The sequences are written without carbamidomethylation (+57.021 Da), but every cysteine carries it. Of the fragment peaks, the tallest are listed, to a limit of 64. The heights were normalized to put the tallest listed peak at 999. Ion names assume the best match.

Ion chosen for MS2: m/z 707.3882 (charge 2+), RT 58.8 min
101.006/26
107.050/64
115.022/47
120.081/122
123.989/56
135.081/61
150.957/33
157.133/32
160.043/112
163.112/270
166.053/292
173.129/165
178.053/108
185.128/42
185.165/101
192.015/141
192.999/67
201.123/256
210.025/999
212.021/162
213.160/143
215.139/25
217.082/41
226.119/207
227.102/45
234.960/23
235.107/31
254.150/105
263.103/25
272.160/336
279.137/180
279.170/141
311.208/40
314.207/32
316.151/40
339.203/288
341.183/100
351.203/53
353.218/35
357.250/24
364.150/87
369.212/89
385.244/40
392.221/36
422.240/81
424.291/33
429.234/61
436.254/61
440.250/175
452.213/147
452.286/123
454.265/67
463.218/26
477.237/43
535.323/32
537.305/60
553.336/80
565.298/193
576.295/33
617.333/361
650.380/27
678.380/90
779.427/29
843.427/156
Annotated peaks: y1 166.053, y2 279.137, y3 392.221, y5 617.333, y7 843.427, b2 201.123, b3 272.160, b4 385.244, y2-CH4SO 215.139, b3-H2O 254.150, b5-H2O 454.265, b6-H2O 553.336, b8-H2O 779.427, a2 173.129, a4 357.250, int PQI 339.203, int PEPQ 452.213, int PQII 452.286, int PEPQI 565.298, int PEPQII 678.380
Best candidate: SIALSVPEPQIIM[+15.9949], probability 99%
Modified residues: oxidation on M13 | Chemical formula: C63H108N14O20S | Monoisotopic mass: 1412.7585 Da | Explained intensity: 42% | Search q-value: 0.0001 | Neutral mass: 1412.762 Da | Residues whose order the peaks leave open: S1-I2, S5-V6, P7-E8, P9-Q10

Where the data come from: Enzyme used for proteolysis: trypsin. Spectra from Q Exactive, fragmentation method HCD.